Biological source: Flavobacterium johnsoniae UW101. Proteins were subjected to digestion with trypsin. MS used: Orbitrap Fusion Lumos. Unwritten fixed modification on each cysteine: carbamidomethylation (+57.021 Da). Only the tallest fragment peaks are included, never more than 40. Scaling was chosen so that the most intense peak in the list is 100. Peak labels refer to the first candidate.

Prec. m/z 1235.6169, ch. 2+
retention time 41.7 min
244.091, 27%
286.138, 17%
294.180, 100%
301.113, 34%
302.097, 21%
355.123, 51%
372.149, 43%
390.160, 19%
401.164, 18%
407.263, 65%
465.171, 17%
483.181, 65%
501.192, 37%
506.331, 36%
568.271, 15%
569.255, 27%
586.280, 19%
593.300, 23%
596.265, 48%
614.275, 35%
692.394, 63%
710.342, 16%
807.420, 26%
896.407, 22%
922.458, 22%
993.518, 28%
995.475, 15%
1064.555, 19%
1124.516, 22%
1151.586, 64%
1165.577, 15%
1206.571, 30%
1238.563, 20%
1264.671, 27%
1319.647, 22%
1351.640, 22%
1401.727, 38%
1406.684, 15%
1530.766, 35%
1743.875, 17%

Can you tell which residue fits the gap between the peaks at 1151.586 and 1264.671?
Gap 113.085: leucine or isoleucine (L/I), residue mass 113.084.

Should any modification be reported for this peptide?
No, nothing to report.

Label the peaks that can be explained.
y2 +FK = 294.18, y3 +L = 407.26, y4 +V = 506.33, y6 +GE = 692.39, y7 +D = 807.42, y9 +SV = 993.52, y10 +A = 1064.56, y11 +S = 1151.59, y12 +L = 1264.67, y13 +H = 1401.73, y14 +E = 1530.77, y16 +NV = 1743.88, b5 = 501.19, b6 +I = 614.28, b11 = 1206.57, b12 +L = 1319.65, b13 +S = 1406.68, b4-H2O = 355.12, b5-H2O = 483.18, b6-H2O = 596.27, b9-H2O = 922.46, a6 = 586.28, int(DQ) = 244.09, int(GEV) = 286.14, int(GDQ) = 301.11, int(DGE) = 302.10, int(AGDQ) = 372.15, int(VDGE) = 401.16

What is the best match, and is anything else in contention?
EAGDQILNVEHLSASVDGEVLFK
Assignment confidence: 99%

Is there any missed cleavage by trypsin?
There are none.

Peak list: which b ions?
b5, b6, b11, b12 and b13.

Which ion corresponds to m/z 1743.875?
Assignment for m/z 1743.875: y16, i.e. the last 16 residues (NVEHLSASVDGEVLFK), charge 1+.

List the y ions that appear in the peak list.
y2, y3, y4, y6, y7, y9, y10, y11, y12, y13, y14 and y16.